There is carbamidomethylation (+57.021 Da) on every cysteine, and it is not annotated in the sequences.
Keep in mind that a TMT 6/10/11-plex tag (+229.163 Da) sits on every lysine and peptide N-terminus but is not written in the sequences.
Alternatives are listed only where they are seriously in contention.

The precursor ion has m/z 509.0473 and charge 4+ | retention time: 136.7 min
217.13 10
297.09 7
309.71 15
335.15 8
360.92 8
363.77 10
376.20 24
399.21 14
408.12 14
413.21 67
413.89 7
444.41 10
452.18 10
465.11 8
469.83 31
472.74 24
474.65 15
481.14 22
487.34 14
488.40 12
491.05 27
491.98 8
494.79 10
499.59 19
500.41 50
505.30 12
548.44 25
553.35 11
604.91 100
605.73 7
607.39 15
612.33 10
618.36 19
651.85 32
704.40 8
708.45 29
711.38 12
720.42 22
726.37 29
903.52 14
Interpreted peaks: 604.91: y8 2+ | 413.21: b7 2+ | 651.85: b11 2+ | 469.83: b8 2+ | 726.37: b6 | 708.45: b12 2+ or b6-H2O | 548.44: y7 2+ | 376.20: y1 | 618.36: y3 | 309.71: y3 2+ | 487.34: y2-H2O | 505.30: y2 | 711.38: y11 2+ | 612.33: b4 | 335.15: b5 2+
Best hit: GDPLGGVISNYLLEK, 0.99
Elemental formula: C87[13C]8H155N19[15N]2O27
Monoisotopic mass: 2032.1610 Da
Mass error: -0.5 ppm
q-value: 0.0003
Source protein: Unconventional myosin-Ib (MYO1B, O43795)
Protein positions: 178-192
Organism: Homo sapiens
Order taken from the database: G1-L4, S9-Y11

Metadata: The sample under study is from Homo sapiens. Sample details: fraction: 18. The protease used was trypsin. Acquired on Orbitrap Fusion Lumos with CID. Low-resolution MS/MS; allow 0.5 m/z on fragment masses.